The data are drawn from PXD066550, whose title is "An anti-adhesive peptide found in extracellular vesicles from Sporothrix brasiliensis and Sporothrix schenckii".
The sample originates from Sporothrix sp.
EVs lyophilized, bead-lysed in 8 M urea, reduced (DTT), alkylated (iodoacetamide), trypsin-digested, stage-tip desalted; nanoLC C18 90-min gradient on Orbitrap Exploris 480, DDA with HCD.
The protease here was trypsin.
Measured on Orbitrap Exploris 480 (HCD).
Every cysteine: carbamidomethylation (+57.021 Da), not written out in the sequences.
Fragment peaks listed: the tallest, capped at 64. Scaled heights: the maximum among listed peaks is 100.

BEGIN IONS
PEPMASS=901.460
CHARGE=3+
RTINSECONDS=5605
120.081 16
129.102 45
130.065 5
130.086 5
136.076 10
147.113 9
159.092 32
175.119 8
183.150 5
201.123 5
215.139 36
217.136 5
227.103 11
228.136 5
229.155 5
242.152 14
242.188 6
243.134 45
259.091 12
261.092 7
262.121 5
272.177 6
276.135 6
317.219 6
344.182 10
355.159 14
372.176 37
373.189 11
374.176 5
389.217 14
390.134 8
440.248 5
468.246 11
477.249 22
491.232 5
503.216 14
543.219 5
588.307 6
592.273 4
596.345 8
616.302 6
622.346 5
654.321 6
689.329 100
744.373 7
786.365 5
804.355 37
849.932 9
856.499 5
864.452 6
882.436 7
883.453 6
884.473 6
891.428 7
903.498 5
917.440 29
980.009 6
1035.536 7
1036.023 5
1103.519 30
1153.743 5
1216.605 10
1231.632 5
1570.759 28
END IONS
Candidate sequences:
- IEEMLQFLKPEQLWIDPDCGLK	99%
Modifications: only the fixed ones
Molecular formula: C123H192N28O36S2
Monoisotopic mass: 2701.3495 Da
Bonds covered: 17 of 21
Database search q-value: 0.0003
Order not shown by the fragments: I1-E2, P10-Q12, G20-L21
Matched peaks: 147.11 y(1) | 317.22 y(3) | 477.25 y(4) | 592.27 y(5) | 689.33 y(6) | 804.36 y(7) | 917.44 y(8) | 1103.52 y(9) | 1216.61 y(10) | 1570.76 y(13) | 849.93 y(14)++ | 980.01 y(16)++ | 243.13 b(2) | 372.18 b(3) | 503.22 b(4) | 616.30 b(5) | 891.43 b(7) | 129.10 y(1)-H2O | 130.09 y(1)-NH3 | 242.19 y(2)-H2O | 215.14 a(2) | 344.18 a(3) | 588.31 a(5) | 227.10 internal PE | 242.15 internal LQ | 259.09 internal EE | 261.09 internal EM | 276.14 internal QF | 355.16 internal PEQ | 373.19 internal MLQ | 374.18 internal EML | 389.22 internal LQF | 390.13 internal EEM | 468.25 internal PEQL | 654.32 internal PEQLW | 120.08 imm. F | 159.09 imm. W